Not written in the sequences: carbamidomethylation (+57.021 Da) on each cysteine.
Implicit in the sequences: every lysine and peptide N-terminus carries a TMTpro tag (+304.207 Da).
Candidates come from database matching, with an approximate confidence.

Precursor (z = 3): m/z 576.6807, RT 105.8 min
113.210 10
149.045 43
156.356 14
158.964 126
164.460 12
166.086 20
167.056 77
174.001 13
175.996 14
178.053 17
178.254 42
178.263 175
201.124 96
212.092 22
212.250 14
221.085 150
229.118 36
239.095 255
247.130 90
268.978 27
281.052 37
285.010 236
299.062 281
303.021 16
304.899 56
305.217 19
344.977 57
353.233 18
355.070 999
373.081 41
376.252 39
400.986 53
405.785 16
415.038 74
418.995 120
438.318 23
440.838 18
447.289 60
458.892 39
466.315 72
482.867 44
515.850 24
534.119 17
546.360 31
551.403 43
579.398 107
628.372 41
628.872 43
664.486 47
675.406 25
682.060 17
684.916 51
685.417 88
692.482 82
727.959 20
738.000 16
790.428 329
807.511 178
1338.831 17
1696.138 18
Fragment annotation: y2 at 247.130, b1 at 376.252, b2 at 447.289, b3 at 546.360, b4 at 675.406, b5 at 790.428, b9^2 at 628.372, b10^2 at 684.916, y2-H2O at 229.118, tag ion at 305.217, b9^2+i at 628.872
Candidates, best first:
#1 AAVEDPRVLLLDL, fairly confident
Molecular formula: C72[13C]7H135N17[15N]2O23
Theoretical neutral mass: 1727.0154 Da
Precursor error: +2.8 ppm
Intensity explained: 16%
Bond coverage: 8 of 12
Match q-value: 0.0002
Protein match: Dihydrolipoyllysine-residue succinyltransferase component of 2-oxoglutarate dehydrogenase complex, mitochondrial (Dlst, Q9D2G2)
Organism: Mus musculus
Precursor neutral mass: 1727.020 Da

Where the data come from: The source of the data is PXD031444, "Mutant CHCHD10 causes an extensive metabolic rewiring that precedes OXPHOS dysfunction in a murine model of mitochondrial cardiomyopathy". The sample derives from Mus musculus. Recorded for this sample: material: heart. For digestion, trypsin was used. Instrument = Orbitrap Fusion Lumos; fragmentation = HCD.